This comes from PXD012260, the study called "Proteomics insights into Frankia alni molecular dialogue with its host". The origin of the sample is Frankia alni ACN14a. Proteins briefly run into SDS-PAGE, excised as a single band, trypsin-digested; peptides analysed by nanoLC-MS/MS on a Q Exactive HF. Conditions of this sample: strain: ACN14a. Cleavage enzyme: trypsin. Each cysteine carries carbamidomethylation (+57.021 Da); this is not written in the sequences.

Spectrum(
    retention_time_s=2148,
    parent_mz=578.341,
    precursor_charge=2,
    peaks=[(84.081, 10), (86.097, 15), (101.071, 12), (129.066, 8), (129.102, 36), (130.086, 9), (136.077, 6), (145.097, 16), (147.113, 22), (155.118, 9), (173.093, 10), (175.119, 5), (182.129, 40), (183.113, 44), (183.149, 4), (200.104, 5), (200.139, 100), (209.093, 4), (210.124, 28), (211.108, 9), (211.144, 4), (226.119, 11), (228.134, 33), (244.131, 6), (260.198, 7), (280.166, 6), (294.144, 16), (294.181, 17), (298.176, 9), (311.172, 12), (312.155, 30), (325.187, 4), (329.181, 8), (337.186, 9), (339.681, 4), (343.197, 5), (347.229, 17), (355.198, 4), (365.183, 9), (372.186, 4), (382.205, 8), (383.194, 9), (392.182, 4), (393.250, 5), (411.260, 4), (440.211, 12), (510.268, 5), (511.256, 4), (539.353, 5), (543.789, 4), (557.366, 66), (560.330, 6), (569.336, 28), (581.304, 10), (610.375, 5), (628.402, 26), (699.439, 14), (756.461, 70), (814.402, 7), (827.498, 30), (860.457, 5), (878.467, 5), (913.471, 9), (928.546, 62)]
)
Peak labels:
y1 +K: 147.113
y2 +L: 260.198
y3 +S: 347.229
y5 +PL: 557.366
y6 +A: 628.402
y7 +A: 699.439
y8 +G: 756.461
y9 +A: 827.498
y10 +T: 928.546
b2 +QV: 228.134
b3 +T: 329.181
y1-H2O: 129.102
y1-NH3: 130.086
y5-H2O: 539.353
b2-H2O: 210.124
b2-NH3: 211.108
b3-H2O: 311.172
b3-NH3: 312.155
b4-H2O: 382.205
b4-NH3: 383.194
b5-NH3: 440.211
b6-H2O: 510.268
b6-NH3: 511.256
b7-H2O: 581.304
b10-H2O: 878.467
a1: 101.071
a2: 200.139
precursor-H2O++: 569.336
internal-AG: 129.066
internal-TA-CO: 145.097
internal-TA: 173.093
internal-PL-CO: 183.149
internal-AGA: 200.104
internal-PL: 211.144
internal-PLS-H2O: 280.166
internal-PLS: 298.176
internal-PLSL: 411.260
imm. K-NH3: 84.081
imm. L/I: 86.097
Sequence: QVTAGAAPLSLK
How sure: near certain
Other candidates: n/a
PTMs: none | Theoretical neutral mass: 1154.6659 Da | Share of listed intensity explained: 76% | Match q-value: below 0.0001 | Residues the ladder does not order: Q1-V2, P8-L9